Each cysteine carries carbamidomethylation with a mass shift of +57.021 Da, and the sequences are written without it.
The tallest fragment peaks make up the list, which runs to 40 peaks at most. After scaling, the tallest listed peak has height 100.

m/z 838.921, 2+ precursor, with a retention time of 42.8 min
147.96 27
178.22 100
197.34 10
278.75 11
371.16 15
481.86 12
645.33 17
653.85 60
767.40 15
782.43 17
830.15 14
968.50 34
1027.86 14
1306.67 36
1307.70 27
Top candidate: SGPEPLQEGPGPK(gg)GGR, probability 60%
Fragment annotation:
371.16,b4+
645.33,y12-NH3++
653.85,y12++
782.43,y7+
968.50,y9+
1306.67,y12+

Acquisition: The analysed material came from Homo sapiens. Digestion protease: trypsin. Fragmentation by HCD; spectra measured on Orbitrap Fusion Lumos.